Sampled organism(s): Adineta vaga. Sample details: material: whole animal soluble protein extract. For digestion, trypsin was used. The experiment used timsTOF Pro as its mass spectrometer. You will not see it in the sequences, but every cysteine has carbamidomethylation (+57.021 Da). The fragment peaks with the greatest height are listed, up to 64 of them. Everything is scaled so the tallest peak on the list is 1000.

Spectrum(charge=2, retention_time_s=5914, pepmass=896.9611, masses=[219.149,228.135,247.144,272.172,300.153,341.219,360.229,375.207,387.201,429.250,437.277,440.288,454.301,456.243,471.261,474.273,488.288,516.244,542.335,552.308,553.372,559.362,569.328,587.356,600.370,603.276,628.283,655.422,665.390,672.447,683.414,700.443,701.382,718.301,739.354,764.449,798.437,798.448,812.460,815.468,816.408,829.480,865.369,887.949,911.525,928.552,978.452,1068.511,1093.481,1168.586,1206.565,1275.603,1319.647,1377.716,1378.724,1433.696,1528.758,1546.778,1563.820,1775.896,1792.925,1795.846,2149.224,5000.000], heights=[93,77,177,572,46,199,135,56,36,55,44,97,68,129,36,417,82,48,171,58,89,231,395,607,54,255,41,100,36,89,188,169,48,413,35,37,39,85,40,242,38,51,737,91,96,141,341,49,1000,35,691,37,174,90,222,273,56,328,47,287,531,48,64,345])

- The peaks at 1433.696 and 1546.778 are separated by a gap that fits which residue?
  The step is 113.082; leucine or isoleucine (L/I) has residue mass 113.084 and matches it.

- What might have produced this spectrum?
  1. FVLNLLDLFDSEDPR (confident, 99%)

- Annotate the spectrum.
  219.15 (a2); 228.14 (LN internal); 247.14 (b2); 272.17 (y2); 341.22 (LNL internal); 360.23 (b3); 387.20 (y3); 440.29 (VLNL internal); 454.30 (LNLL internal); 456.24 (NLLD internal); 474.27 (b4); 516.24 (y4); 559.36 (a5); 587.36 (b5); 603.28 (y5); 672.45 (a6); 683.41 (b6-NH3); 700.44 (b6); 718.30 (y6); 798.44 (b7-NH3); 815.47 (b7); 865.37 (y7); 887.95 (precursor-H2O^2); 911.53 (b8-NH3); 928.55 (b8); 978.45 (y8); 1093.48 (y9); 1206.57 (y10); 1319.65 (y11); 1433.70 (y12); 1528.76 (y13-H2O); 1546.78 (y13); 1792.93 (precursor)